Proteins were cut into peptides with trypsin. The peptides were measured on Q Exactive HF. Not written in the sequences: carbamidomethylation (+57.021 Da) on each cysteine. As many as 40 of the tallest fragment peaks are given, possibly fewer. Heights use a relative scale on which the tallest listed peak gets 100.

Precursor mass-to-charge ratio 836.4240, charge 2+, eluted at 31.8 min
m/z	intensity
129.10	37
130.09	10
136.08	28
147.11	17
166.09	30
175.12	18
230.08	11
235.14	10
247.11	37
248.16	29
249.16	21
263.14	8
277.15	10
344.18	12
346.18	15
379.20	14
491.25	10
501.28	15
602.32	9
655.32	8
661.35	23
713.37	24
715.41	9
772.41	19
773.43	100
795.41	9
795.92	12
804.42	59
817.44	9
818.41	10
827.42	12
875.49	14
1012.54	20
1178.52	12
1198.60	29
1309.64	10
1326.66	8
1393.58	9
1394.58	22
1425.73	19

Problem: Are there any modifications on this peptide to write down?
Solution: Affirmative: oxidation on M2.

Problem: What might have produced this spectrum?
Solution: VM(ox)VQGEHTIGLNETK
Assignment confidence: 99%

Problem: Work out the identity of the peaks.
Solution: y1-18 at 129.10; y1-17 at 130.09; y1 at 147.11; b2 at 247.11; y2 at 248.16; b3 at 346.18; y4 at 491.25; y12-17(2+) at 655.32; y6 at 661.35; y13(2+) at 713.37; prec-64(2+) at 804.42; prec-18(2+) at 827.42; y8 at 875.49; y9 at 1012.54; y11 at 1198.60; y12-17 at 1309.64; y12 at 1326.66; y13 at 1425.73